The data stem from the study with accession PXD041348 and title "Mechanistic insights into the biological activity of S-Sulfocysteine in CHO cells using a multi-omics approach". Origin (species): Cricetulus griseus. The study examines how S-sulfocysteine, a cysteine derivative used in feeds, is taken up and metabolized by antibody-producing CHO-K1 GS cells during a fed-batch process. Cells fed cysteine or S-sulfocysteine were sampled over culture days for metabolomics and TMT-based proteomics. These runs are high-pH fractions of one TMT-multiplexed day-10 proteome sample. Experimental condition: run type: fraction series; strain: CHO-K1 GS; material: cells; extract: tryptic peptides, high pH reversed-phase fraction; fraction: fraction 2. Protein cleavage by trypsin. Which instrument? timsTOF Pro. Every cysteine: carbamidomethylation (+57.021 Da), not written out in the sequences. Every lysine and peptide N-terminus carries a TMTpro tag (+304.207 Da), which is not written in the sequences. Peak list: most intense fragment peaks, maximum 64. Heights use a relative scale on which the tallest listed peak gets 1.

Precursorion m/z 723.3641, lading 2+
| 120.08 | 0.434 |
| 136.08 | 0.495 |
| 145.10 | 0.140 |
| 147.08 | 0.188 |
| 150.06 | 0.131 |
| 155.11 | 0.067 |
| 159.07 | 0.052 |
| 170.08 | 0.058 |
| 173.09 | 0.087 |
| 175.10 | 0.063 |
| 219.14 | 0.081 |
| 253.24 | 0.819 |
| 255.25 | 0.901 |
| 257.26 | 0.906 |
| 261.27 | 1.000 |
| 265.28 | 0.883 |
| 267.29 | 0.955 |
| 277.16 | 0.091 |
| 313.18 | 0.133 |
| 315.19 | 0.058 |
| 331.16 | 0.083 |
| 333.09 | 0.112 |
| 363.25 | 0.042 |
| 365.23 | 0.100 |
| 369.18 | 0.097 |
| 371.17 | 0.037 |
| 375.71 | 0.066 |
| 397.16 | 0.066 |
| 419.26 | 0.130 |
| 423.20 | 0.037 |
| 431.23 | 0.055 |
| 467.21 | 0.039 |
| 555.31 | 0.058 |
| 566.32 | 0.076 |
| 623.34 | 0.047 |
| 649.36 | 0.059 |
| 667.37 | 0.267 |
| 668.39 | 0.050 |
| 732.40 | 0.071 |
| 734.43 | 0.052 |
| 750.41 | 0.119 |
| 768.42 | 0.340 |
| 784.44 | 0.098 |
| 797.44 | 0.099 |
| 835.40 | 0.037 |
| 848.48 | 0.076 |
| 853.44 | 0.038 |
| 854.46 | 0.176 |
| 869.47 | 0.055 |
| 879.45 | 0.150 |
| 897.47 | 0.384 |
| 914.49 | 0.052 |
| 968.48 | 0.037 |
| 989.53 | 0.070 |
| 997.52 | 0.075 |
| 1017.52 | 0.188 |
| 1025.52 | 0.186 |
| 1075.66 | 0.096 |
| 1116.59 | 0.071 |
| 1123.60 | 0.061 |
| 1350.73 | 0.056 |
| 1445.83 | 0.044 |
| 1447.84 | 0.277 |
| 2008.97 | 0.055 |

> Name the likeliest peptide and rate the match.
NFTTEQVTAM
Confidence: 99%
Next best: none

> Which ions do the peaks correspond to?
ion	m/z
b1	419.26
b2	566.32
b3	667.37
b4	768.42
b5	897.47
b6	1025.52
b3-H2O	649.36
b4-H2O	750.41
b5-H2O	879.45
a5	869.47
a6	997.52
imm(F)	120.08